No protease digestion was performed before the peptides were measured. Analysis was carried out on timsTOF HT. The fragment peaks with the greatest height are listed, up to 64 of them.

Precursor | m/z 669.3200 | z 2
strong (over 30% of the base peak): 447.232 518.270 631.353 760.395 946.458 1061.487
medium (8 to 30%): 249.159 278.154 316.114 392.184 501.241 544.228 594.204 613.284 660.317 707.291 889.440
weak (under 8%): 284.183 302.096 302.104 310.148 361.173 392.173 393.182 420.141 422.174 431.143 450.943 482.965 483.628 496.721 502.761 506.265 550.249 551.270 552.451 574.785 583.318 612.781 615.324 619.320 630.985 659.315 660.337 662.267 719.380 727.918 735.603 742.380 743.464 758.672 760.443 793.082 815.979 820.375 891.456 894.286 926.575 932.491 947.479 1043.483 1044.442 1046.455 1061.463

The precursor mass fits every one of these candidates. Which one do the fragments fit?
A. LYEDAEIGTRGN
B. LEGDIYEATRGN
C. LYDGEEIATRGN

LYDGEEIATRGN, candidate C. b and y ion matches: 4 for A, 5 for B and 12 for C.

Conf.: confident
Peak assignments:
447.23 → y4
518.27 → y5
631.35 → y6
760.40 → y7
889.44 → y8
946.46 → y9
1061.49 → y10
612.78 → y11^2+
392.18 → b3
707.29 → b6
820.38 → b7
574.79 → b10^2+
501.24 → y5-17
742.38 → y7-18
1043.48 → y10-18
249.16 → a2
660.32 → precursor-18^2+
316.11 → int(GEE)
431.14 → int(DGEE)